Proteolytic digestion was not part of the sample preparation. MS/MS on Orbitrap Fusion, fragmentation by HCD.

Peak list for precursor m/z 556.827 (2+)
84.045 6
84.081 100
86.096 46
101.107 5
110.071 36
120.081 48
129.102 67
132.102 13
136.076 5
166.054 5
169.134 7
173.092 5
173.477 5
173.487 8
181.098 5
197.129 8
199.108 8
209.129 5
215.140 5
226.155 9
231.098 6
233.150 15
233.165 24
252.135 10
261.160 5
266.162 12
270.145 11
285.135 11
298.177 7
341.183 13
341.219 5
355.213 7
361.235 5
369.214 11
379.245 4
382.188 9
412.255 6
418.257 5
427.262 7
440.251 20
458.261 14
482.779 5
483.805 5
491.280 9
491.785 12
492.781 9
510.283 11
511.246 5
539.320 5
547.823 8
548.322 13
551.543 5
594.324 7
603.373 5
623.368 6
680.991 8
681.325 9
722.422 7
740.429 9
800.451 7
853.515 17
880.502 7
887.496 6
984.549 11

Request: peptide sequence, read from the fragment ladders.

Neutral precursor mass: 1111.639 Da, from m/z 556.827 at charge 2+.

y-ion ladder, read starting at the C-terminus, from H2O plus a proton (19.018):
y1 132.102: +113.084 = L/I
y2 233.150: +101.048 = T
y ion 603.373: +370.223 = a gap, not read here
y ion 740.429: +137.056 = H
y ion 887.496: +147.067 = F
y ion 984.549: +97.053 = P
MH+ minus the last y ion: 128.10 = K

The b series goes from the N-terminus, and its starting value is a proton (1.007):
b2 226.155: +225.148 = possibly K + P
b4 510.283: +284.128 = possibly F + H
b ion 880.502: +370.219 = a gap, not read here
Gap between the last b ion and the whole peptide (MH+, less water): 214.13 = possibly L/I + T

Putting the steps together: KPFH<gap 370.219>TL. This is not a full sequence. L = Leu or Ile.

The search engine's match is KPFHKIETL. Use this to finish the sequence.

- KIE: calculated 370.222, observed 370.219
Calculated mass 1111.639 Da; observed 1111.639 Da.

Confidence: 99%
Explained peaks: [(84.081, "K-17 immonium"), (120.081, "F immonium"), (86.096, "L/I immonium"), (110.071, "H immonium"), (233.150, "y2"), (132.102, "y1"), (491.785, "b8(2+)+i"), (984.549, "y8"), (510.283, "b4"), (491.280, "b8(2+)"), (382.188, "internal PFH"), (740.429, "y6"), (492.781, "y8(2+)"), (226.155, "b2"), (547.823, "precursor-18(2+)"), (722.422, "y6-18"), (880.502, "b7"), (355.213, "b3-18"), (887.496, "y7"), (84.045, "E-18 immonium"), (623.368, "internal PFHKI"), (101.107, "a1"), (209.129, "b2-17"), (215.140, "y2-18"), (603.373, "y5"), (379.245, "internal HKI")]